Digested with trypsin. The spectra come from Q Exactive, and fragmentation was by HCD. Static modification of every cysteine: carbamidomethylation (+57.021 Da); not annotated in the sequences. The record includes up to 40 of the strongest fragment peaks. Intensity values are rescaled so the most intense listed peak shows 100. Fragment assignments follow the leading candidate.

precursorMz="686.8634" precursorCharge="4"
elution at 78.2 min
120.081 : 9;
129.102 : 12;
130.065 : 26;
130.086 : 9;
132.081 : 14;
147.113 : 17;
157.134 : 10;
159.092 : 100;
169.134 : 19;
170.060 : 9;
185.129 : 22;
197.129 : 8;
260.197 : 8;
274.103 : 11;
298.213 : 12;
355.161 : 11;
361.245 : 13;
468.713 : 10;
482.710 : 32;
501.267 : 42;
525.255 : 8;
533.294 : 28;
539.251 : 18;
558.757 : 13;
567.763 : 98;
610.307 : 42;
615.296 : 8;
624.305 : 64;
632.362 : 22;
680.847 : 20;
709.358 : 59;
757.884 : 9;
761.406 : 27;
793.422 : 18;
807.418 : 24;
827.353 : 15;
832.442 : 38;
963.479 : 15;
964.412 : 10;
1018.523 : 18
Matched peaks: y1 +K at 147.11; y2 +I at 260.20; y3 +T at 361.25; y5 +GD at 533.29; y6 +V at 632.36; y7 +E at 761.41; y8 +A at 832.44; y9 +W at 1018.52; b7 at 827.35; b8 +H at 964.41; b8 2+ at 482.71; b9 2+ +L at 539.25; b10 2+ +G at 567.76; b11 2+ +L at 624.31; b12 2+ +L at 680.85; b13 2+ +G at 709.36; b14 2+ +P at 757.88; b15 2+ +V at 807.42; y1-H2O at 129.10; y1-NH3 at 130.09; b10-H2O 2+ at 558.76; b11-H2O 2+ at 615.30; internal PV-CO at 169.13; internal PV at 197.13; internal GDT at 274.10; W immonium at 159.09
ID: ERGPEEEHLGLLGPVIWAEVGDTIK
Est. probability: 99%
Elemental formula: C123H194N32O39 | Calculated mass: 2743.4181 Da | Error: +2.3 ppm | Explained intensity: 74% | Bonds covered: 17 of 24 | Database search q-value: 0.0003